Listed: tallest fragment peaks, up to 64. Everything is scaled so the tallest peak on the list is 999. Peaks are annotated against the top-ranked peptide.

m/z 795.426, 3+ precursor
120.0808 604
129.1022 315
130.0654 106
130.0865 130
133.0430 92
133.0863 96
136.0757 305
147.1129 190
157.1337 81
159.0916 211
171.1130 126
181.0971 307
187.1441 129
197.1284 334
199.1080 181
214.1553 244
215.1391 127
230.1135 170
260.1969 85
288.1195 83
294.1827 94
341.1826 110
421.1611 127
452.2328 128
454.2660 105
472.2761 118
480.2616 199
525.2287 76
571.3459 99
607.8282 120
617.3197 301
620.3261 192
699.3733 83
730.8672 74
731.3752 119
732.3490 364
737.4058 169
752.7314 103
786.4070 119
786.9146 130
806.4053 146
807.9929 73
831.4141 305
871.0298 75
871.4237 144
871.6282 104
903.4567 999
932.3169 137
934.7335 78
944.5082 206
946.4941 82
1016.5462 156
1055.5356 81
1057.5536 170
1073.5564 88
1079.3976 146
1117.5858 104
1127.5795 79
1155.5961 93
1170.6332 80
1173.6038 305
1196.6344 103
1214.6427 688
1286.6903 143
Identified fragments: 147.1129: y1 +K; 260.1969: y2 +L; 620.3261: y6; 806.4053: y7 +W; 903.4567: y8 +P; 452.2328: y8 2+; 1016.5462: y9 +L; 1117.5858: y10 +T; 1214.6427: y11 +P; 607.8282: y11 2+; 472.2761: b5; 571.3459: b6 +V; 1057.5536: b11; 1170.6332: b12 +I; 129.1022: y1-H2O; 130.0865: y1-NH3; 1196.6344: y11-H2O; 1127.5795: y22-NH3 2+; 341.1826: b4-H2O; 454.2660: b5-H2O; 157.1337: a2; 288.1195: int(TAD); 159.0916: immonium W
Top candidate: IASSIVAQTADIPTLPWSGSELK
Posterior probability: 99%
Calculated mass: 2383.2635 Da | Explained intensity: 40% | Backbone bonds with an ion: 11 of 22

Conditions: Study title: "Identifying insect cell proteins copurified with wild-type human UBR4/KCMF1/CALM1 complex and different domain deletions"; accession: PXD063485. Species of origin: Trichoplusia ni. Sample conditions: strain: High Five cells; material: purified recombinant human UBR4/KCMF1/CALM1 complex with copurified insect proteins; extract: HisTrap affinity and size-exclusion purification. Protease: trypsin. Instrument: Orbitrap Exploris 480, HCD.